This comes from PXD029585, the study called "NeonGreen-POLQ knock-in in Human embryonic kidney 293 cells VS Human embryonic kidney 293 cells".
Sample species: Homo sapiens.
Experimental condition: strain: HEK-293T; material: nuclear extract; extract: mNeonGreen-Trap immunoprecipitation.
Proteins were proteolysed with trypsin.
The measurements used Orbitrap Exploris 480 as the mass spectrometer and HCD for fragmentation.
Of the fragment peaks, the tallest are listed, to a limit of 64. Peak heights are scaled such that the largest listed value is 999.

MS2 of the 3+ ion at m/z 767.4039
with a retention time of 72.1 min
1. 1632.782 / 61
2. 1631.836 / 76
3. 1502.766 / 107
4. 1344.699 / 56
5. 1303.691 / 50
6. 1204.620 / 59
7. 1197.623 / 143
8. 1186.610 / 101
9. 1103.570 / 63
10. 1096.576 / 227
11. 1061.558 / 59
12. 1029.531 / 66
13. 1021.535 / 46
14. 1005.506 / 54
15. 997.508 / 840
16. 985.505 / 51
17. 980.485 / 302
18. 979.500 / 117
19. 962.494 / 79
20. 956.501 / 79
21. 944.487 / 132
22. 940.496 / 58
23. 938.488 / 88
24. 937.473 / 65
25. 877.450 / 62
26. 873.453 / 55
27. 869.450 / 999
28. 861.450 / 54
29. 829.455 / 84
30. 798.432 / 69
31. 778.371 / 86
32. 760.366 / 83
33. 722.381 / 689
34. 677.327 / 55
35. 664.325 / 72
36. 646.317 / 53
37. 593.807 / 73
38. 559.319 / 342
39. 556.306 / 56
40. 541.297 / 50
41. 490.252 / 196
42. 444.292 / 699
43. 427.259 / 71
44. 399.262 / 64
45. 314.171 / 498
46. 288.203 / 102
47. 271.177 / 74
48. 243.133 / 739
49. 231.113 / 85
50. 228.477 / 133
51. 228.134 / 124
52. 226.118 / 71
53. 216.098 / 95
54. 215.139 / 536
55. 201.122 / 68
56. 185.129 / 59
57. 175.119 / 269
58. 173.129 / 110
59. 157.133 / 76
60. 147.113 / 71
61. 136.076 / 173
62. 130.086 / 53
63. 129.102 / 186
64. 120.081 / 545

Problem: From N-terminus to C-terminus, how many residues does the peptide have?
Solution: Residue count: 20.

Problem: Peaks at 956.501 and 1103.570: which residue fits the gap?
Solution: The interval measures 147.069 and matches phenylalanine (F), residue mass 147.068.

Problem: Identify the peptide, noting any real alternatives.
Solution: IEAINKEGTFTVQFYDGVIR (secure)

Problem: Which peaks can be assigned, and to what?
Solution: 869.450 [y7]; 997.508 [y8]; 243.133 [b2]; 444.292 [y4]; 722.381 [y6]; 120.081 [imm. F]; 215.139 [a2]; 314.171 [b3]; 559.319 [y5]; 980.485 [y8-NH3]; 175.119 [y1]; 1096.576 [y9]; 490.252 [y8-H2O²⁺]; 136.076 [imm. Y]; 1197.623 [y10]; 228.134 [int. IN]; 979.500 [y8-H2O]; 173.129 [int. TV-CO]; 1502.766 [y13]; 288.203 [y2]; 1186.610 [b11-H2O]; 938.488 [b9-H2O]; 956.501 [b9]; 157.133 [int. AI-CO]; 271.177 [y2-NH3]; 593.807 [b11-H2O²⁺]; 427.259 [b4]; 798.432 [b7]; 201.122 [int. TV]; 1029.531 [y18²⁺]; 937.473 [y16²⁺]; 399.262 [a4]; 1103.570 [b10]; 185.129 [int. AI]; 1204.620 [b11]; 1344.699 [y11]; 985.505 [y17-NH3²⁺]; 541.297 [b5]; 1303.691 [b12]

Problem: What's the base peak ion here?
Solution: It is y7 at m/z 869.450: the last 7 residues (FYDGVIR), charge 1+.